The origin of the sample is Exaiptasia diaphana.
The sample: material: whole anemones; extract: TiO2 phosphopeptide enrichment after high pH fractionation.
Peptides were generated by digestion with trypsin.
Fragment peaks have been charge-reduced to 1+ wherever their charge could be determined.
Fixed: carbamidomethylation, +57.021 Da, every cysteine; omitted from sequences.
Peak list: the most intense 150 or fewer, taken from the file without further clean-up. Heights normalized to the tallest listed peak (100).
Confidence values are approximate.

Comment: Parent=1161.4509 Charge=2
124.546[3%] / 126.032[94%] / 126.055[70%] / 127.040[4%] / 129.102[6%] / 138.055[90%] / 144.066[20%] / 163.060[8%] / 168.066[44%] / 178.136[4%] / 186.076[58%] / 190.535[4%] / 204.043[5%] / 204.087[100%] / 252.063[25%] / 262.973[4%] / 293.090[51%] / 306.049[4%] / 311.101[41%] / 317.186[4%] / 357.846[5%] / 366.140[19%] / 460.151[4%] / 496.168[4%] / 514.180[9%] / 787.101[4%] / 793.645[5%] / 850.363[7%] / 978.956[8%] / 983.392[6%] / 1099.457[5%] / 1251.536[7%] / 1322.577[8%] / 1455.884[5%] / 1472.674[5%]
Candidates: unidentified
Measured neutral mass: 2320.887 Da